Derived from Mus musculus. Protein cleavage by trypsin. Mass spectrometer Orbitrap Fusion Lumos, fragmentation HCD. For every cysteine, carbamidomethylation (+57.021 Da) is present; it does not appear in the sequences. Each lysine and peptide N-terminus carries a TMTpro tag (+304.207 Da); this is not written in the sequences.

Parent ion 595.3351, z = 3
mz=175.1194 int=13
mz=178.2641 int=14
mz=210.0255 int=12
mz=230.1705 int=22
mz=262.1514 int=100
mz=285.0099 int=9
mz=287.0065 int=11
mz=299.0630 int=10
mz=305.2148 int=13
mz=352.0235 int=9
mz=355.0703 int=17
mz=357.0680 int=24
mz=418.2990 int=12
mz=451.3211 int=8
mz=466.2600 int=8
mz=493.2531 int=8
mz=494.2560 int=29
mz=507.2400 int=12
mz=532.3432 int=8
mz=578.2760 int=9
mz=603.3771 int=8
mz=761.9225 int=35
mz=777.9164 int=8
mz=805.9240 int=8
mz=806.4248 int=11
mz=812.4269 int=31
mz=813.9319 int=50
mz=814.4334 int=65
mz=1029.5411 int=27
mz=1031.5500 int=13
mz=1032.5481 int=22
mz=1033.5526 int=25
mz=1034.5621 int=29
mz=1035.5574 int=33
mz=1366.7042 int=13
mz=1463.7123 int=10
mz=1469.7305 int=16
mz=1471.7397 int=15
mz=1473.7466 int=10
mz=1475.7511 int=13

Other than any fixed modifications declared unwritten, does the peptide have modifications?
Nope.

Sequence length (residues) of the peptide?
The peptide has 10 residues.

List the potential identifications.
LNAENEKDSR - 99%

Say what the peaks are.
175.1194 (y1), 262.1514 (y2), 305.2148 (intact tag), 418.2990 (b1), 532.3432 (b2), 603.3771 (b3), 761.9225 (b8++), 1034.5621 (y6-H2O), 1035.5574 (y6-H2O isotope)

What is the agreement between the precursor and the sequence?
The deviation from the calculated m/z of 595.3313 is +6.4 ppm.

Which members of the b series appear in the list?
b1, b2, b3 and b8.

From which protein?
Autophagy-related protein 16-1 (Atg16l1, Q8C0J2), residues 205 to 214.

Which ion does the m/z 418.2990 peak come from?
m/z 418.2990 is b1: the first residue (L), charge 1+.